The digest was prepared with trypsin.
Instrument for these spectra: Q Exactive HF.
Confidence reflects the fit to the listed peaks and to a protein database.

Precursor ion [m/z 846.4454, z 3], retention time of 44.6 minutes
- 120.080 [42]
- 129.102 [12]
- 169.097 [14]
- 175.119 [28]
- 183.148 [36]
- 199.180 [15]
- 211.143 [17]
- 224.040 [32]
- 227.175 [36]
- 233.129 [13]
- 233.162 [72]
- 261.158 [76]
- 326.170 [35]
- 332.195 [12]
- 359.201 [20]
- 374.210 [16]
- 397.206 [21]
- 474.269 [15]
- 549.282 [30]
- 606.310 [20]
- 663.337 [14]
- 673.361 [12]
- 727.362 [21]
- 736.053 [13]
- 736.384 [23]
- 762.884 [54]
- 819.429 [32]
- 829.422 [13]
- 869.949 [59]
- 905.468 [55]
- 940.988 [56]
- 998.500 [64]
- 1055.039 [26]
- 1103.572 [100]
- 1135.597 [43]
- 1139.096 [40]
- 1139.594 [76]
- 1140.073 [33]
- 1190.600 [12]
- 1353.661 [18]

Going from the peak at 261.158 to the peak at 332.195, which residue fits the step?
The step is 71.037; alanine (A) has residue mass 71.037 and matches it.

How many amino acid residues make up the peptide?
The peptide is 23 residues long.

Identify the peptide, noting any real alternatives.
LFAPLDAATLAQVEPQYRPSHGR
Match confidence: 0.99

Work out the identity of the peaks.
y(1)+ = 175.119 | y(9)++ = 549.282 | y(11)++ = 663.337 | y(12)++ = 727.362 | y(13)++ = 762.884 | y(14)++ = 819.429 | y(15)++ = 869.949 | y(16)++ = 905.468 | y(17)++ = 940.988 | y(18)++ = 998.500 | y(19)++ = 1055.039 | y(20)++ = 1103.572 | y(20)+++ = 736.053 | y(21)++ = 1139.096 | b(2)+ = 261.158 | b(3)+ = 332.195 | a(2)+ = 233.162 | int. AP = 169.097 | int. PL-CO = 183.148 | int. PL = 211.143 | int. PLD = 326.170 | int. APLD = 397.206 | imm F = 120.080 | y(20)+++ 13C = 736.384 | y(21)++ 13C = 1139.594